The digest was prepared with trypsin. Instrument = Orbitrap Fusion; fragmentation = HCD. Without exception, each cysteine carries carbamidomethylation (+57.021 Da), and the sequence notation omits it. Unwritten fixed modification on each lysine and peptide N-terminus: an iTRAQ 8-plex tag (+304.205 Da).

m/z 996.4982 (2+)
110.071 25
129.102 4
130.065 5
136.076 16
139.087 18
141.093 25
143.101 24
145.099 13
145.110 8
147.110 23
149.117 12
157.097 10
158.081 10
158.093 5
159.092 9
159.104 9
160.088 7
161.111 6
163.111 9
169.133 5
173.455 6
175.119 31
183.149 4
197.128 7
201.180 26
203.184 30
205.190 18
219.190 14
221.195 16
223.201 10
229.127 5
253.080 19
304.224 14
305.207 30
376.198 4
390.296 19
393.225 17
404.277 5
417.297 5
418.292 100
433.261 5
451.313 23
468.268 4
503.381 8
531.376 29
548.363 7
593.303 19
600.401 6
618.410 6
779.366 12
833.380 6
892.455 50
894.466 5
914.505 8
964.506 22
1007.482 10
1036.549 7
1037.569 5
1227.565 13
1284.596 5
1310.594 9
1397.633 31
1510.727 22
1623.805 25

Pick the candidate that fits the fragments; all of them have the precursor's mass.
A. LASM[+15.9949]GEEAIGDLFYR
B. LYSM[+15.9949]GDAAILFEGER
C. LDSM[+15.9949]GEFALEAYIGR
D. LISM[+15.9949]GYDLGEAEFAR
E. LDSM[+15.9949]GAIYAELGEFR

Answer: D
For the b and y ions, the match counts are 2 for A, 2 for B, 2 for C, 10 for D and 2 for E.

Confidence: 0.99
Annotated peaks:
  136.076 imm Y
  158.093 y1-NH3
  175.119 y1
  229.127 y2-NH3
  376.198 y3-NH3
  390.296 a1
  393.225 y3
  418.292 b1
  503.381 a2
  531.376 b2
  593.303 y5
  600.401 b3-H2O
  618.410 b3
  779.366 y7
  892.455 y8
  964.506 p-CH4SO 2+
  1007.482 y9
  1227.565 y11
  1310.594 y12-CH4SO
  1397.633 y13-CH4SO
  1510.727 y14-CH4SO